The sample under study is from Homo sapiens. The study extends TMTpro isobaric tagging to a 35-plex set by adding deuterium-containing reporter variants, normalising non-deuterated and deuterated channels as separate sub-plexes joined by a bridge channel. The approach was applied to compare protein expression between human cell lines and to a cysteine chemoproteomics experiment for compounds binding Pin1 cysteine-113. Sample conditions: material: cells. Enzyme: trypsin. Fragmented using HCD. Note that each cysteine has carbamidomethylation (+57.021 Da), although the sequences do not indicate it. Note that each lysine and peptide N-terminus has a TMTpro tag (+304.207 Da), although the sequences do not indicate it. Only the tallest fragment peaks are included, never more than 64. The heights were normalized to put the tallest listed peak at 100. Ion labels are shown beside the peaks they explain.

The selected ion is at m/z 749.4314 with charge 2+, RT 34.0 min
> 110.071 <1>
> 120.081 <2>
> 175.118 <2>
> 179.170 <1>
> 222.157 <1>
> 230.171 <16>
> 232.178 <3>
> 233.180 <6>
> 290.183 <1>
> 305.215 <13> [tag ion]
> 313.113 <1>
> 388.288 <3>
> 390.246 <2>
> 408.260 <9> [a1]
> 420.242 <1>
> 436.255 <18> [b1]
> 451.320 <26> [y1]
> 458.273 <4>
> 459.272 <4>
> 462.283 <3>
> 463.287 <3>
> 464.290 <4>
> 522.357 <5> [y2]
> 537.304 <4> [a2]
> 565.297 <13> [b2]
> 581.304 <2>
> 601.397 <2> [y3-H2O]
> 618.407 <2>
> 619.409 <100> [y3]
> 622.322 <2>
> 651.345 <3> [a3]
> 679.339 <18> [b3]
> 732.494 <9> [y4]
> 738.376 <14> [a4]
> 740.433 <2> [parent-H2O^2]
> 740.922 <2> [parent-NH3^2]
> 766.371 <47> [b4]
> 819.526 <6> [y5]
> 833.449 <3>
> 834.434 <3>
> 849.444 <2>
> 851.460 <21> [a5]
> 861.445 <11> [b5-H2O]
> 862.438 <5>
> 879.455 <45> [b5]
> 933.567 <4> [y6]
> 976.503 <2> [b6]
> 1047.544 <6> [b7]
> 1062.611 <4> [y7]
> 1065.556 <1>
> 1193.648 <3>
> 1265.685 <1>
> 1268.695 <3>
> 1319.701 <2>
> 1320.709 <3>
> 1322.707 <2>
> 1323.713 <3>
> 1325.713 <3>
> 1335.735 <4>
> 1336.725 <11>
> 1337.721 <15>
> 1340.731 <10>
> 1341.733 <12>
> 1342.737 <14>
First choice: MENSLPAK (99%)
Elemental formula: C53[13C]14H114N12[15N]4O19S | Precursor mass error: -2.4 ppm | Matched intensity: 70% | Cleavages seen: 7 of 7 | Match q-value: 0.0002 | Taxon: Homo sapiens